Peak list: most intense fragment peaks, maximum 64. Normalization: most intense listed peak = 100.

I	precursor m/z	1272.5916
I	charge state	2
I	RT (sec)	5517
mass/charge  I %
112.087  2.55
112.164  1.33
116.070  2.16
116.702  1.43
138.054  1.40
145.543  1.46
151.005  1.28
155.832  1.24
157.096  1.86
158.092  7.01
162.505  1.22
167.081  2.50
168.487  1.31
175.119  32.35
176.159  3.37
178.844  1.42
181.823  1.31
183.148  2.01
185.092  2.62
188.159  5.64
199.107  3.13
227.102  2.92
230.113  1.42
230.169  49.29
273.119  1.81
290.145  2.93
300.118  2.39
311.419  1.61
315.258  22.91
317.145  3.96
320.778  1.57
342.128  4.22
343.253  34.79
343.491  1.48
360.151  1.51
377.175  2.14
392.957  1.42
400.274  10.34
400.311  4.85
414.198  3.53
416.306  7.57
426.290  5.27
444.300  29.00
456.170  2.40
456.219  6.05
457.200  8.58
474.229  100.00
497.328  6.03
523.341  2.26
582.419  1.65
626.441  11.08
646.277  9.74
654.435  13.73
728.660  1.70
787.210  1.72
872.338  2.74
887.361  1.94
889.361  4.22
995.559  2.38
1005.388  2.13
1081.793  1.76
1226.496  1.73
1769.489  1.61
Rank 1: (tmt)-LTPLPEDNSMNVDQDGDPSDR
Est. probability: 99%
Share of listed intensity explained: 83%; Backbone bonds with an ion: 10 of 20; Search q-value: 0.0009; From protein: DNA-dependent protein kinase catalytic subunit (PRKDC, P78527); Protein positions: 3197-3217; Measured neutral mass: 2543.169 Da; Order not fixed by the main ion series: P3-L4, P5-D7, N8-D13, Q14-D15, G16-D17
Peak labels: 112.087 = imm R-17, 157.096 = int. PS-28, 158.092 = y_1-17, 167.081 = int. PS-18, 175.119 = y_1, 185.092 = int. PS, 199.107 = int. TP, 227.102 = int. PE, 230.169 = intact tag, 273.119 = y_2-17, 290.145 = y_2, 300.118 = int. DPS, 315.258 = a_1, 342.128 = int. PED, 343.253 = b_1, 360.151 = y_3-17, 377.175 = y_3, 416.306 = a_2, 426.290 = b_2-18, 444.300 = b_2, 456.170 = int. PEDN, 456.219 = y_4-18, 457.200 = y_4-17, 474.229 = y_4, 523.341 = b_3-18, 626.441 = a_4, 646.277 = y_6, 654.435 = b_4, 872.338 = y_8-17, 889.361 = y_8, 995.559 = b_7

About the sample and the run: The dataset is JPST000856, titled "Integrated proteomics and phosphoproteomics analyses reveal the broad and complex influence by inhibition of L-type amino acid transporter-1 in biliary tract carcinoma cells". Sample species: Homo sapiens. Digestion enzyme: trypsin. Measurements were performed with Q Exactive as the instrument.